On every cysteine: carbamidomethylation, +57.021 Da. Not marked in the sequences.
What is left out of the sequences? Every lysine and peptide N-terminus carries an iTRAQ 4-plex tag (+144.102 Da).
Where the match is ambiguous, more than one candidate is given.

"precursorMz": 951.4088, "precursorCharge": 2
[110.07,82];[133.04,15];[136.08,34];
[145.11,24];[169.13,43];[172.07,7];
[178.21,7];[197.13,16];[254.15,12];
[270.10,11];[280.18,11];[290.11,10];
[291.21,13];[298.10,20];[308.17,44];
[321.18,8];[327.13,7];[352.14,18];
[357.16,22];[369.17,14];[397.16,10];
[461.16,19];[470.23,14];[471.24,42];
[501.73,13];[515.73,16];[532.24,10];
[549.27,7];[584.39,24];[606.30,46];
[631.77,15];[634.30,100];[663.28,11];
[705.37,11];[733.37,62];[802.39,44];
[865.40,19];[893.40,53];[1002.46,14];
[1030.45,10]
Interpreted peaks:
110.07,Imm-H
133.04,Imm-C(cam)
136.08,Imm-Y
145.11,cleaved tag
169.13,int. PV-28
172.07,int. GN
197.13,int. PV
254.15,int. PVG
270.10,int. CH-28
280.18,a1
298.10,int. CH
308.17,b1
327.13,int. YY
357.16,int. CPV
397.16,int. VCH
461.16,int. CHY
471.24,b2
515.73,b6^2
532.24,y5-17
549.27,y5
606.30,a3
634.30,b3
705.37,a4
733.37,b4
865.40,a5
893.40,b5
1002.46,a6
1030.45,b6
First choice: YYYVCHYCPVGNY (prob. 99%)
Modifications: only the fixed ones | Chemical formula: C86[13C]3H116N19[15N]O23S2 | Precursor mass error: -0.2 ppm | Share of listed intensity explained: 80% | Backbone bonds with an ion: 7 of 12 | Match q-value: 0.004 | Protein: Cysteine-rich secretory protein 1 (Crisp1, Q03401) | Precursor neutral mass: 1900.803 Da | Peptide ends: one end was not made by the enzyme | Order not fixed by the main ion series: Y7-C8, P9-Y13

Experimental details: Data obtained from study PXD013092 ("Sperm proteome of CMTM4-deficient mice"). This sample is of Mus musculus origin. Conditions of this sample: material: sperm; itraq mix: Cmtm4 knockout and wild type. Cleavage enzyme: trypsin. Tandem mass spectra were obtained on Q Exactive.